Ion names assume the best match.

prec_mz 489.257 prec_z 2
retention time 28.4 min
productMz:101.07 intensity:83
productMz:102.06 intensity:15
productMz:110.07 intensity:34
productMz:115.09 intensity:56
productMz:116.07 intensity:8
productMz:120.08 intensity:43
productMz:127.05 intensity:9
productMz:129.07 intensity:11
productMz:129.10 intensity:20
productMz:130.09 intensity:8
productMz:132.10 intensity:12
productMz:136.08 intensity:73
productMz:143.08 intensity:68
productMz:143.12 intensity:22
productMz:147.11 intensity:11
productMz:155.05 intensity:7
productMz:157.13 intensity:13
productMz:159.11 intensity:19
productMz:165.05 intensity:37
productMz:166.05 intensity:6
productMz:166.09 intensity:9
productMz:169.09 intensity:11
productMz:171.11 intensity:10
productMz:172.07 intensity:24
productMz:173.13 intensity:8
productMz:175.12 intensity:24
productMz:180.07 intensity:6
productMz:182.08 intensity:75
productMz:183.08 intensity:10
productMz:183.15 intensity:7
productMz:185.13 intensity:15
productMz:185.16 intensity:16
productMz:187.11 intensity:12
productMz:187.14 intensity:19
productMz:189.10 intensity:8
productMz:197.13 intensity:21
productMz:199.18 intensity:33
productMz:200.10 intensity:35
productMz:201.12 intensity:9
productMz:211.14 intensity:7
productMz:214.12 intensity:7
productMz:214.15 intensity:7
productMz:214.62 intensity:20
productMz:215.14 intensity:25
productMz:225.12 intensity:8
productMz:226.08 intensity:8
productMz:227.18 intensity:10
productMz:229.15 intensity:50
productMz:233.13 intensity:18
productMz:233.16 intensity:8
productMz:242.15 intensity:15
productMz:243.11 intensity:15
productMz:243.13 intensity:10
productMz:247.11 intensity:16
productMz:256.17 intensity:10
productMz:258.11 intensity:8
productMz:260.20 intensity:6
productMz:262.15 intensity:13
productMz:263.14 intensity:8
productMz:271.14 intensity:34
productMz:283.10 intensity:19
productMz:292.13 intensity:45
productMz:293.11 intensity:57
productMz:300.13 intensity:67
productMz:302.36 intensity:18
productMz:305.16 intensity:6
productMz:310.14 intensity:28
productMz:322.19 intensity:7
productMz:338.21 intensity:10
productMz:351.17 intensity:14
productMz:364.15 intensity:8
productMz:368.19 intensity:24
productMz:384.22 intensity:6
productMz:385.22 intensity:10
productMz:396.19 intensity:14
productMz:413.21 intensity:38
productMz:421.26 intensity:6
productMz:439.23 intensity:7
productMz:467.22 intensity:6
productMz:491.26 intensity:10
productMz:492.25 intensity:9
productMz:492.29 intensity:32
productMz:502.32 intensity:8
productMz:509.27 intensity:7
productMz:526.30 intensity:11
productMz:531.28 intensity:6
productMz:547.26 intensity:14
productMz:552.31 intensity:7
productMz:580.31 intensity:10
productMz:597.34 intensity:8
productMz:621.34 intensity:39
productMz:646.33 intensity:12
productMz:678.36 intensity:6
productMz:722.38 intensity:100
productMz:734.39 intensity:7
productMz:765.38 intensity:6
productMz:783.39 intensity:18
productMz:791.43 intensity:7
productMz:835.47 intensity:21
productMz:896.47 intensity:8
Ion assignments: imm Q at 101.07 | imm Y at 136.08 | b2-NH3 at 155.05 | b2 at 172.07 | y1 at 182.08 | int(IAA) at 256.17 | int(AAQ) at 271.14 | b3-NH3 at 283.10 | y2-H2O at 292.13 | y2-NH3 at 293.11 | b3 at 300.13 | y2 at 310.14 | y3-NH3 at 364.15 | int(IAAQ) at 384.22 | a4 at 385.22 | b4-NH3 at 396.19 | b4 at 413.21 | b5-NH3 at 509.27 | b5 at 526.30 | b6-NH3 at 580.31 | b6 at 597.34
First choice: GNQLIAAQY
Est. probability: 99%
Chemical formula: C43H68N12O14
Explained intensity: 33%
Backbone bonds with an ion: 7 of 8
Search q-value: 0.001
Peptide ends: one end was not made by the enzyme

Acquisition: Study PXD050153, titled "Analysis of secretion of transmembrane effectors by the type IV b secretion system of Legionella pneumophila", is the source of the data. Organism of origin: Legionella pneumophila. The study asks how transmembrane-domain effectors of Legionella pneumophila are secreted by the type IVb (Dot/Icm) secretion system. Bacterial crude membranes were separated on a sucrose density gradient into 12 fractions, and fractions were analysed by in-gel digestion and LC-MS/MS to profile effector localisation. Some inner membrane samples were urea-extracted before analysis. Proteins were cut into peptides with trypsin. How were the spectra acquired? On Q Exactive, using HCD.